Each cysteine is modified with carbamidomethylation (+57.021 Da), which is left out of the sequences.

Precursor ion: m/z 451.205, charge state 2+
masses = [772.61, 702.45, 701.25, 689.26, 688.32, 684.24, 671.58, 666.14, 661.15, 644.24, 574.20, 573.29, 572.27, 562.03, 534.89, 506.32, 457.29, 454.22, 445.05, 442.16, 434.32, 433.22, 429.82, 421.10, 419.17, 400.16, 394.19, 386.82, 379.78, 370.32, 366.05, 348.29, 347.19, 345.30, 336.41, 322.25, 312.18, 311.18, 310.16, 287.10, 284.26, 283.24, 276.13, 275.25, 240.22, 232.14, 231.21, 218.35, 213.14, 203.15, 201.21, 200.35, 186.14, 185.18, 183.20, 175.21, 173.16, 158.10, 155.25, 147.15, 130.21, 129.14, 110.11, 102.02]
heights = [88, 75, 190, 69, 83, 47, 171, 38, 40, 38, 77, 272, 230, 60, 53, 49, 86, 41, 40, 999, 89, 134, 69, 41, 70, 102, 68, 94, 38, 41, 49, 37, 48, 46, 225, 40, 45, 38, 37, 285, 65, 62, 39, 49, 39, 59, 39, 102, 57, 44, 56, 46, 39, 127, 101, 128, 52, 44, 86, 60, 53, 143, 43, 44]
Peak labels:
- y1 +R, 175.21
- y2 +G, 232.14
- y4 +PA, 400.16
- y5 +G, 457.29
- y6 +D, 572.27
- y6++, 287.10
- y7 +E, 701.25
- y8 +A, 772.61
- y8++, 386.82
- b2 +EA, 201.21
- b4 +ED, 445.05
- y1-NH3, 158.10
- b2-H2O, 183.20
- b3-H2O, 312.18
- a1, 102.02
- a2, 173.16
- p-H2O++, 442.16
- y7 M+1, 702.45
Possible identities:
  EAEDGPAGR, probability 99%
PTMs: none; Chemical formula: C35H56N12O16; Monoisotopic mass: 900.3937 Da; Explained intensity: 46%; Bond coverage: 7 of 8; From protein: Ubiquitin carboxyl-terminal hydrolase MINDY-2 (Mindy2, Q6PDI6); Residues: 32-40; Species: Mus musculus; Measured neutral mass: 900.395 Da; Order not fixed by the main ion series: P6-A7

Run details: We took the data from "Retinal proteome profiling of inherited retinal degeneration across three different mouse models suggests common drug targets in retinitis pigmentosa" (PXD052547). In terms of species, the sample is from Mus musculus. Digest: trypsin. Spectra were acquired by HCD fragmentation; the instrument was Orbitrap Fusion Lumos. The fragment scans are low resolution (about ±0.5 m/z).